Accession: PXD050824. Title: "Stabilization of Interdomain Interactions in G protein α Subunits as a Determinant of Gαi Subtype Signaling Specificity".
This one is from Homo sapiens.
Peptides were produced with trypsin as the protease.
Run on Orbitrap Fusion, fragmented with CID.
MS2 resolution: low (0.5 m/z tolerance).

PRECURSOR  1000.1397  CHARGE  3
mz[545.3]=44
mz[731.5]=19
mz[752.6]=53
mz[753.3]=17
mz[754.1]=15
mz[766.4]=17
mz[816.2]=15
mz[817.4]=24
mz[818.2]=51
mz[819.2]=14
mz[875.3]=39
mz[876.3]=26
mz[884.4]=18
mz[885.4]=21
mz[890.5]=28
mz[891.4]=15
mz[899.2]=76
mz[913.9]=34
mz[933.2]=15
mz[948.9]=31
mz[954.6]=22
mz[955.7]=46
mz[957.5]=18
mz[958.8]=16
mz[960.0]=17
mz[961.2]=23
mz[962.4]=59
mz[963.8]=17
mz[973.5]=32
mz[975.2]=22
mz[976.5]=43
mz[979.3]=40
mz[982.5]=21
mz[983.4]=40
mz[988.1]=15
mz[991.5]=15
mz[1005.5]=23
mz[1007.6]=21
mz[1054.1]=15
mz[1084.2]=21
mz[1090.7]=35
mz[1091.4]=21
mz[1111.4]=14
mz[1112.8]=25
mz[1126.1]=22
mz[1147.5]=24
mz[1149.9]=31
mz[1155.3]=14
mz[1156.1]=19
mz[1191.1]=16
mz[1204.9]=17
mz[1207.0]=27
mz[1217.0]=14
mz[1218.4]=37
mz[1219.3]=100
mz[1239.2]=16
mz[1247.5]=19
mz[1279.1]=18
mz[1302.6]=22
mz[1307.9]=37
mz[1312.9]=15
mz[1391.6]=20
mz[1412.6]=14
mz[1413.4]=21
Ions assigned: 545.3 [y4]; 818.2 [y6 +SW]; 875.3 [y7 +G]; 962.4 [y16++]; 1084.2 [y18++ +ED]; 1147.5 [b8]; 1391.6 [b10 +DE]; 752.6 [b11++ +I]; 817.4 [b12++ +E]; 899.2 [b13++ +Y]; 955.7 [b14++ +L]; 1090.7 [b17++ +VDG]; 1307.9 [b20++ +SWC[Carbamidomethyl]]; 1412.6 [b22++ +PI]; 1218.4 [b19-H2O++]; 819.2 [y6 iso1]; 876.3 [y7 iso1]
Match: [TMT6plex]-ILSEC[Carbamidomethyl]EDADEIEYLVDGSWC[Carbamidomethyl]PIR (confidence 90%)
Modified residues: a TMT 6/10/11-plex tag on the N-terminus, carbamidomethylation on C5 and carbamidomethylation on C20
Formula: C127[13C]4H201N30[15N]O45S2
Calculated monoisotopic mass: 2997.3939 Da
Intensity explained: 36%
Backbone bonds with an ion: 13 of 22
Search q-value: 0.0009
Protein: E3 SUMO-protein ligase PIAS4 (PIAS4, Q8N2W9)
Stretches of unproven order: I1-C5, E6-D7, D9-E10, V15-D16, S18-W19, P21-I22